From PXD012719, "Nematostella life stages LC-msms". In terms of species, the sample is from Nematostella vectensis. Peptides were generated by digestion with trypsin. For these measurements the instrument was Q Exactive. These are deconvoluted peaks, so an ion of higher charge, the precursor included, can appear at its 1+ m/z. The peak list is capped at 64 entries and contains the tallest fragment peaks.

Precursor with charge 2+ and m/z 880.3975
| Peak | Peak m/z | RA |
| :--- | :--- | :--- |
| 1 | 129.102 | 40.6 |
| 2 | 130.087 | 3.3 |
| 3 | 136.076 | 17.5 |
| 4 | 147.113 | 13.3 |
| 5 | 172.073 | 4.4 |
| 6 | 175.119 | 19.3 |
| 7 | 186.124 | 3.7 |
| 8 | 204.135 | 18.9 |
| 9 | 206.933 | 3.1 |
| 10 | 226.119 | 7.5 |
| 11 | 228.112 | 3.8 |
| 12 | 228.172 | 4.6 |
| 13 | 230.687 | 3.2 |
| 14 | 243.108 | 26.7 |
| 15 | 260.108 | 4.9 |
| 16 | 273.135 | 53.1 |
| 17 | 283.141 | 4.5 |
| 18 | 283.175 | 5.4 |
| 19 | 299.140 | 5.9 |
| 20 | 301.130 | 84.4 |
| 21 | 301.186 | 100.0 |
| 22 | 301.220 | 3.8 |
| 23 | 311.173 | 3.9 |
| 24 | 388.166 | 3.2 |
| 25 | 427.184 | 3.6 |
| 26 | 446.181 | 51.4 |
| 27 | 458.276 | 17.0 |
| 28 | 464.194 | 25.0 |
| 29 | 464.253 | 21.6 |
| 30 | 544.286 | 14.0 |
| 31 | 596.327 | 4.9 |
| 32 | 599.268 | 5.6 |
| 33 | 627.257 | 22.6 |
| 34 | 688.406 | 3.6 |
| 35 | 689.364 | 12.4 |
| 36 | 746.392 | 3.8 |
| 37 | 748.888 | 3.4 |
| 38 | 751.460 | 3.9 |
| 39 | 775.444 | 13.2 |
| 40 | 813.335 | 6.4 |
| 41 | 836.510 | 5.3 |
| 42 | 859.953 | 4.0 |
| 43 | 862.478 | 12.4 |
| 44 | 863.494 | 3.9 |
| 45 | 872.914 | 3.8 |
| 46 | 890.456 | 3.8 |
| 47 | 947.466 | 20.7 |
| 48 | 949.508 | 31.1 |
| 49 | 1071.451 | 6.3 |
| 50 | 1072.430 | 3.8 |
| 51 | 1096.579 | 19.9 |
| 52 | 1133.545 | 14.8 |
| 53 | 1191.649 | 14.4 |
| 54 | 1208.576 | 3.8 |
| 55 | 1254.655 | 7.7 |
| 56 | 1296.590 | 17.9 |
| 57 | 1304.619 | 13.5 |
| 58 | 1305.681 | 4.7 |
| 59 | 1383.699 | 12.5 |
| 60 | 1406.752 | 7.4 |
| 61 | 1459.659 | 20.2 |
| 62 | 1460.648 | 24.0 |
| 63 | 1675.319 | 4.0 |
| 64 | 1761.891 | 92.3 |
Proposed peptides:
* HYYYWGGSGPQYPGK (very high, 99%)
Mods: none | Monoisotopic mass: 1758.7791 Da | Precursor error: +0.8 ppm | Explained intensity: 58% | Bond coverage: 10 of 14 | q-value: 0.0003 | Source protein: Neurexin-4 (NEMVEDRAFT_v1g240263, A7RRW5) | Protein's organism: Nematostella vectensis | Neutral mass: 1758.780 Da | Order not shown by the fragments: H1-Y2, G6-S8, P10-Q11
Annotation: 129.10 -> y1-H2O; 130.09 -> y1-NH3; 136.08 -> Imm-Y; 147.11 -> y1; 186.12 -> y2-H2O; 204.14 -> y2; 226.12 -> int. PQ; 273.14 -> a2; 283.14 -> int. GPQ; 283.18 -> y3-H2O; 301.13 -> b2; 301.19 -> y3; 388.17 -> int. WGGS; 446.18 -> b3-H2O; 464.19 -> b3; 464.25 -> y4; 627.26 -> b4; 689.36 -> y6; 746.39 -> y7; 813.34 -> b5; 947.47 -> y10; 1071.45 -> b9; 1133.55 -> y11; 1296.59 -> y12; 1459.66 -> y13